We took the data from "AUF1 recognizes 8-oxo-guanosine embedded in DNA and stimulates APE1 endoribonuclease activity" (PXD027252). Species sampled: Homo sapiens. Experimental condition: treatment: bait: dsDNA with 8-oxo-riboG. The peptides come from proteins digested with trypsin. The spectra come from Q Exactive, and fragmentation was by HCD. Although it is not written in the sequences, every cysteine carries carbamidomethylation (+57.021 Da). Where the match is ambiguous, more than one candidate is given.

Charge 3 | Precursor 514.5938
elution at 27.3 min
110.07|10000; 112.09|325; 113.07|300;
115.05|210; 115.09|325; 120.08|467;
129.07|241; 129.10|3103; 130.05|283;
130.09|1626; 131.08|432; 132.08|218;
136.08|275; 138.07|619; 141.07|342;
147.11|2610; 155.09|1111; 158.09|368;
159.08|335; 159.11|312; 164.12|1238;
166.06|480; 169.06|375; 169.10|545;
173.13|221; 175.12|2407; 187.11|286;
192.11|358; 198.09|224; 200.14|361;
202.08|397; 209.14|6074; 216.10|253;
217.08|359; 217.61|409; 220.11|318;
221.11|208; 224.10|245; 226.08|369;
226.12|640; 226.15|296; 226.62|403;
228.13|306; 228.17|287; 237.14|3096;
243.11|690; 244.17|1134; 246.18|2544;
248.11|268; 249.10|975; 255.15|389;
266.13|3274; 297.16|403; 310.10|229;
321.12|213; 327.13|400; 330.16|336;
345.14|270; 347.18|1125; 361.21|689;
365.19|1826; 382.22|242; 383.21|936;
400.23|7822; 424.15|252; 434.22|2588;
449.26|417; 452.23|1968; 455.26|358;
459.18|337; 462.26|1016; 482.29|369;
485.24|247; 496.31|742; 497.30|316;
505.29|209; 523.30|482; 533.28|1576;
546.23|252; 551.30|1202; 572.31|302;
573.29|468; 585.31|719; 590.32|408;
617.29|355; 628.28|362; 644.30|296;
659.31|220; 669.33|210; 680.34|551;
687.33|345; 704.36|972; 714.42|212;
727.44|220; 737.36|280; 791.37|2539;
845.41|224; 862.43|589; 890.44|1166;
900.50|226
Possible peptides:
  HQVSVEGTNQTDVK, 99%
Mods: none
Molecular formula: C63H104N20O25
Calculated monoisotopic mass: 1540.7481 Da
Mass error: +7.4 ppm
Bonds covered: 12 of 13
Source protein: Mediator of DNA damage checkpoint protein 1 (MDC1, Q14676)
Protein positions: 541-554
Taxon: Homo sapiens
Fragment ions:
m/z 110.07: imm. H
m/z 129.10: y1-H2O
m/z 130.09: y1-NH3
m/z 131.08: internal GT-CO
m/z 141.07: internal GT-H2O
m/z 147.11: y1
m/z 159.08: internal GT
m/z 159.11: internal VS-CO
m/z 187.11: internal VS
m/z 198.09: internal TN-H2O
m/z 200.14: internal QV-CO
m/z 216.10: internal TN
m/z 217.08: internal TD
m/z 217.61: b4-H2O^2+
m/z 226.62: b4^2+
m/z 228.13: internal QV
m/z 228.17: y2-H2O
m/z 243.11: internal NQ
m/z 246.18: y2
m/z 248.11: b2-H2O
m/z 249.10: b2-NH3
m/z 266.13: b2
m/z 327.13: internal QTD-H2O
m/z 345.14: internal QTD
m/z 347.18: b3-H2O
m/z 361.21: y3
m/z 365.19: b3
m/z 434.22: b4-H2O
m/z 452.23: b4
m/z 459.18: internal NQTD
m/z 462.26: y4
m/z 523.30: a5
m/z 533.28: b5-H2O
m/z 551.30: b5
m/z 572.31: y5-H2O
m/z 573.29: y5-NH3
m/z 590.32: y5
m/z 680.34: b6
m/z 687.33: y6-NH3
m/z 704.36: y6
m/z 737.36: b7
m/z 862.43: y8